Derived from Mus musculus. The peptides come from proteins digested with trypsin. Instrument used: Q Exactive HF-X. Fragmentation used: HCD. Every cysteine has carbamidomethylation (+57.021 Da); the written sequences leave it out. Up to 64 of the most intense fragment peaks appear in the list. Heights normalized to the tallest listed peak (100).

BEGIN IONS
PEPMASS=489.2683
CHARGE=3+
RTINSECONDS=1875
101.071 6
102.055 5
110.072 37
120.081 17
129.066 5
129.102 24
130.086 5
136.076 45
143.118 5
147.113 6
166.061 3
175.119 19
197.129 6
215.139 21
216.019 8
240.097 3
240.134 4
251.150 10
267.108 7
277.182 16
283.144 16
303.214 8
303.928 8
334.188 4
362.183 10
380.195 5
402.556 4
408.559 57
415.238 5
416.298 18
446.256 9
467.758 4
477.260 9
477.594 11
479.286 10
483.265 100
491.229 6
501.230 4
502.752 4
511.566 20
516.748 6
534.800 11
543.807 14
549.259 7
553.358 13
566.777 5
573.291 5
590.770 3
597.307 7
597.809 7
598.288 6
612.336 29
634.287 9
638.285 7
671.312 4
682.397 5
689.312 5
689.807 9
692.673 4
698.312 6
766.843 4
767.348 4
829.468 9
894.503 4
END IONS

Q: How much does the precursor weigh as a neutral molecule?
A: It is 1464.783 Da, since (m/z − 1.00728) × 3 gives that value.

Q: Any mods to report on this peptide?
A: No reportable modification.

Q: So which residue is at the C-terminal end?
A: Arginine, symbol R.

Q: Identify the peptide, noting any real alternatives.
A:
1) ELHEKFEHLKR (prob. 99%)

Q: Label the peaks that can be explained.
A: y1 +R = 175.119 | y2 +K = 303.214 | y3 +L = 416.298 | y4 +H = 553.358 | y4 2+ = 277.182 | y5 +E = 682.397 | y6 +F = 829.468 | y6 2+ = 415.238 | y7 2+ +K = 479.286 | y8 2+ +E = 543.807 | y9 2+ +H = 612.336 | y9 3+ = 408.559 | y10 3+ +L = 446.256 | b3 +ELH = 380.195 | y8-H2O 2+ = 534.800 | b3-H2O = 362.183 | b4-H2O = 491.229 | b8-H2O 2+ = 516.748 | b9-H2O 2+ = 573.291 | a1 = 102.055 | a2 = 215.139 | precursor-H2O 3+ = 483.265 | int. LH = 251.150 | int. HE = 267.108 | H immonium = 110.072 | F immonium = 120.081